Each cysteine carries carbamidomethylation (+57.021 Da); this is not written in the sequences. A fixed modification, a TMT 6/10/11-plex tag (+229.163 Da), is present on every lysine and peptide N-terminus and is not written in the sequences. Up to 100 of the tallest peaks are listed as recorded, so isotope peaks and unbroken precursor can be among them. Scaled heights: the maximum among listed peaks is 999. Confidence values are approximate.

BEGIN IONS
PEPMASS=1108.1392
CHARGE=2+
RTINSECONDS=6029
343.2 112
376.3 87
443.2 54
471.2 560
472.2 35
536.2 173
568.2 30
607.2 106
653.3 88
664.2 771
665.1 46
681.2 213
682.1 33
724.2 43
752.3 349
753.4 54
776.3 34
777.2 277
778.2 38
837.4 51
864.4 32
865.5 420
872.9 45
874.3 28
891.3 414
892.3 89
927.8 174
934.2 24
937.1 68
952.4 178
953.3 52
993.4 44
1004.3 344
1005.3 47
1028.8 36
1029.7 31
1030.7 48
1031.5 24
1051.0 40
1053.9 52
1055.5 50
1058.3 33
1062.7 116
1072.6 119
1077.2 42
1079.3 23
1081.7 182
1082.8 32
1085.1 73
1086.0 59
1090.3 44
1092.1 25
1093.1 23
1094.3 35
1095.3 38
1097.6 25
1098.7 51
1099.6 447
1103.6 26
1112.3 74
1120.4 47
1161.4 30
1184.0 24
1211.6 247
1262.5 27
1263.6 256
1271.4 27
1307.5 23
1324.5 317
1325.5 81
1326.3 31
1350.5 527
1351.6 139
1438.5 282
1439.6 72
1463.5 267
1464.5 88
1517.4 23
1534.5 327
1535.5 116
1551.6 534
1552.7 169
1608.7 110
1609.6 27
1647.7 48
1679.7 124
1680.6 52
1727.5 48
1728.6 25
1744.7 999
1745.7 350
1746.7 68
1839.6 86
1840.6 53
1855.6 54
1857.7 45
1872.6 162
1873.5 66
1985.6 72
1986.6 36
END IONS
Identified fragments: 343.2 (b1), 376.3 (y1), 443.2 (a2), 471.2 (b2), 472.2 (b2 13C), 536.2 (y2), 568.2 (b3), 607.2 (y3), 653.3 (a4), 664.2 (y4), 665.1 (y4 13C), 681.2 (b4), 682.1 (b4 13C), 724.2 (a5), 752.3 (b5), 753.4 (b5 13C), 777.2 (y5), 778.2 (y5 13C), 837.4 (a6), 865.5 (b6), 872.9 (y14^2), 874.3 (y6-NH3), 891.3 (y6), 892.3 (y6 13C), 927.8 (y15-H2O^2), 934.2 (b7-H2O), 952.4 (b7), 953.3 (b7 13C), 1004.3 (y7), 1005.3 (y7 13C), 1094.3 (b8-H2O), 1095.3 (b8-NH3), 1112.3 (b8), 1211.6 (b9), 1263.6 (y9), 1307.5 (b10-NH3), 1324.5 (b10), 1325.5 (b10 13C), 1350.5 (y10), 1351.6 (y10 13C), 1438.5 (b11), 1439.6 (b11 13C), 1463.5 (y11), 1464.5 (y11 13C), 1534.5 (y12), 1535.5 (y12 13C), 1551.6 (b12), 1552.7 (b12 13C), 1608.7 (b13), 1609.6 (b13 13C), 1647.7 (y13), 1679.7 (b14), 1680.6 (b14 13C), 1744.7 (y14), 1745.7 (y14 13C), 1839.6 (b15), 1840.6 (b15 13C), 1872.6 (y15), 1873.5 (y15 13C)
Candidate peptides:
1) LQPIALSCVLNIGACK, firm, 99%
Modified residues: only the fixed ones | Calculated monoisotopic mass: 2214.2634 Da | Precursor error: +0.2 ppm | Intensity explained: 82% | Cleavages seen: 15 of 15 | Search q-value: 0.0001 | Species: Mus musculus | Neutral mass: 2214.264 Da

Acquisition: Sampled organism(s): Mus musculus. The enzyme used for digestion was trypsin. Note that fragmentation was by CID. Fragment tolerance: 0.5 m/z.